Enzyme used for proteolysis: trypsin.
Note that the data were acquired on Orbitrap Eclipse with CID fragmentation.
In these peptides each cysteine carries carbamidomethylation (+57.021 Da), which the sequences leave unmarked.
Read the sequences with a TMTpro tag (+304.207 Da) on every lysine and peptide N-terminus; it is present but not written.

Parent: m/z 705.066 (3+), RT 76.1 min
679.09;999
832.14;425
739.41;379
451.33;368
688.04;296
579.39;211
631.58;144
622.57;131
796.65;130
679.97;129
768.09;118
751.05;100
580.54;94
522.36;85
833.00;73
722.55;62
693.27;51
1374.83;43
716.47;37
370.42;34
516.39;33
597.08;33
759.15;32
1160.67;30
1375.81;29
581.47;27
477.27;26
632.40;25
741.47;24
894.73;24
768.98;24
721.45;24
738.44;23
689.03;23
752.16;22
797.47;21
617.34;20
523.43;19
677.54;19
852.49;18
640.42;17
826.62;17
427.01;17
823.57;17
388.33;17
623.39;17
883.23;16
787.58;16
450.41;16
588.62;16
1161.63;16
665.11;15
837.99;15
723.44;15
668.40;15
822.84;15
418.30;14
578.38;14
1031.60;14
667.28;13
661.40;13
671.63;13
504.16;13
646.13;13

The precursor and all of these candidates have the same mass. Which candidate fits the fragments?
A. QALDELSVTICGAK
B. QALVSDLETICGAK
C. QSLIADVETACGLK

QALVSDLETICGAK, choice B. Totals of matched b and y ions: 8 for A, 10 for B and 6 for C.

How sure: 99%
Marked peaks: 739.41 = y4; 451.33 = y1; 579.39 = y3; 522.36 = y2; 1374.83 = b10; 716.47 = b4; 1160.67 = b8; 477.27 = y6 2+; 852.49 = y5; 1031.60 = b7